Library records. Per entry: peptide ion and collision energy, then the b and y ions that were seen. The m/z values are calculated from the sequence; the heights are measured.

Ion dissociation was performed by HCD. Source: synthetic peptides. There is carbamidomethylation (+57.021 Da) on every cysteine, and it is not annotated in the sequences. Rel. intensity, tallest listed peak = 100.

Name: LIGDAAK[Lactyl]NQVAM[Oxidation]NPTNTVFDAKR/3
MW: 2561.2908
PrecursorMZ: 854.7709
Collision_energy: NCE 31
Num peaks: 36
175.119 100 y1
227.175 33 b2
284.197 8 b3
303.214 1 y2
374.251 17 y3
399.224 10 b4
428.232 7 b8(2+)
470.261 12 b5
489.278 8 y4
541.298 5 b6
574.807 10 y10(2+)
577.314 12 b11(2+)
636.346 26 y5
650.832 6 b12(2+)
735.415 4 y6
741.414 1 b7
790.398 8 y14(2+)
806.904 4 b15(2+)
836.462 14 y7
911.449 11 y16(2+)
914.449 2 b17(2+)
950.505 19 y8
983.516 3 b9
1047.026 6 y18(2+)
1051.553 9 y9
1082.544 6 y19(2+)
1082.584 6 b10
1130.549 1 b21(2+)
1148.606 47 y10
1153.621 1 b11
1168.569 26 y21(2+)
1194.597 1 b22(2+)
1262.649 18 y11
1300.657 2 b12
1409.684 8 y12
1480.721 5 y13

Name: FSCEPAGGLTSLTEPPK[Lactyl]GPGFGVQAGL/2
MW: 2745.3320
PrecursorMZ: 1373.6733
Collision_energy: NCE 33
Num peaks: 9
189.123 7 y2
235.108 3 b2
388.219 6 y4
713.372 3 y14(2+)
806.314 3 b8
845.452 24 y9
902.473 22 y10
1199.642 7 y12
1296.695 100 y13

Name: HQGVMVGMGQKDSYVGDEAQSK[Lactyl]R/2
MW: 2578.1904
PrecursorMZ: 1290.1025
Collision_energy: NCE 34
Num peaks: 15
175.119 24 y1
266.125 100 b2
323.146 35 b3
422.215 69 b4
553.255 34 b5
652.324 62 b6
790.405 82 y6
840.385 24 b8
962.454 43 y8
1079.499 25 y19(2+)
1157.544 24 y21(2+)
1224.585 23 y10
1311.618 75 y11
1426.645 33 y12
1927.881 54 y17

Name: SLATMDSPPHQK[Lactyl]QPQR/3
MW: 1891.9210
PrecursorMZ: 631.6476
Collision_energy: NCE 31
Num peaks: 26
175.119 24 y1
201.123 100 b2
272.160 35 b3
303.178 3 y2
373.208 4 b4
400.230 20 y3
497.265 17 y7(2+)
504.249 1 b5
528.289 8 y4
545.791 9 y8(2+)
594.318 93 y9(2+)
637.834 47 y10(2+)
683.327 3 b12(2+)
695.347 22 y11(2+)
728.405 13 y5
760.867 29 y12(2+)
811.391 47 y13(2+)
846.910 31 y14(2+)
856.464 11 y6
903.452 3 y15(2+)
993.522 10 y7
1090.575 15 y8
1165.531 1 b11
1187.628 13 y9
1389.687 4 y11
1520.727 1 y12

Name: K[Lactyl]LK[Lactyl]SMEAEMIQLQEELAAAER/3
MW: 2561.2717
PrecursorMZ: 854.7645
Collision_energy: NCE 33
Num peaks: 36
175.119 28 y1
304.162 16 y2
314.207 11 b2
375.199 32 y3
431.223 7 b6(2+)
446.236 54 y4
466.742 14 b7(2+)
508.754 1 y9(2+)
514.324 34 b3
517.273 54 y5
531.263 21 b8(2+)
596.783 7 b9(2+)
601.356 9 b4
630.357 40 y6
653.325 6 b10(2+)
717.354 1 b11(2+)
732.396 9 b5
759.400 53 y7
773.896 3 b12(2+)
861.439 32 b6
888.442 86 y8
902.447 3 b14(2+)
932.476 28 b7
981.469 3 y17(2+)
1016.501 100 y9
1061.518 78 b8
1094.547 7 b18(2+)
1129.585 86 y10
1192.559 37 b9
1257.643 57 y11
1305.643 9 b10
1370.727 13 y12
1433.701 3 b11
1501.768 3 y13
1546.786 2 b12
1630.811 1 y14

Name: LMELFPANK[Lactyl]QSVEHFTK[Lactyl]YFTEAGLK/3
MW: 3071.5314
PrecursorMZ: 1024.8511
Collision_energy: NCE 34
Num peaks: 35
147.113 16 y1
159.113 1 y3(2+)
245.132 79 b2
260.197 8 y2
317.218 23 y3
374.174 100 b3
388.255 34 y4
487.258 15 b4
517.298 12 y5
618.346 19 y6
634.327 2 b5
731.380 1 b6
757.388 4 y12(2+)
765.414 16 y7
780.392 3 b13(2+)
821.909 1 y13(2+)
871.443 2 y14(2+)
914.959 3 y15(2+)
928.477 22 y8
978.989 2 y16(2+)
1079.047 5 y17(2+)
1128.594 10 y9
1136.068 7 y18(2+)
1171.587 4 y19(2+)
1220.113 33 y20(2+)
1229.641 18 y10
1293.647 9 y21(2+)
1376.710 17 y11
1414.711 6 y23(2+)
1430.735 1 b12
1513.769 17 y12
1642.811 13 y13
1741.880 4 y14
1828.912 8 y15
1956.970 2 y16

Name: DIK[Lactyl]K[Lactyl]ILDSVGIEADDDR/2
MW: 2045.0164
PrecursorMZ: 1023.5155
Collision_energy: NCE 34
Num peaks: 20
175.119 31 y1
229.118 10 b2
290.146 49 y2
405.173 25 y3
429.234 87 b3
520.200 8 y4
591.237 28 y5
629.350 53 b4
720.279 33 y6
742.435 25 b5
833.364 11 y7
855.519 4 b6
890.385 84 y8
970.546 1 b7
989.453 25 y9
1076.485 77 y10
1191.512 62 y11
1304.596 100 y12
1417.681 68 y13
1617.797 28 y14

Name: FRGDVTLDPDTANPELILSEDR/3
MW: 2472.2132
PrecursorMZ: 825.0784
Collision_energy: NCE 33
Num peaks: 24
175.119 30 y1
290.146 11 y2
304.177 3 b2
419.188 4 y3
452.730 4 b8(2+)
476.225 8 b4
506.221 17 y4
536.288 8 y9(2+)
575.294 7 b5
609.293 3 b11(2+)
619.305 28 y5
676.341 8 b6
732.389 26 y6
789.425 18 b7
845.473 27 y7
904.452 100 b8
974.515 11 y8
1071.568 85 y9
1116.532 15 b10
1185.611 18 y10
1217.580 4 b11
1256.648 7 y11
1288.617 12 b12
1402.660 16 b13

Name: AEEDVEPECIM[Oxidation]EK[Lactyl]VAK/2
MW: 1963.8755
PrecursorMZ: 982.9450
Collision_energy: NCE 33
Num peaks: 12
147.113 22 y1
201.087 100 b2
218.150 27 y2
317.218 11 y3
330.130 29 b3
445.157 67 b4
517.334 24 y4
544.225 27 b5
646.377 25 y5
673.268 8 b6
793.412 28 y6
906.496 11 y7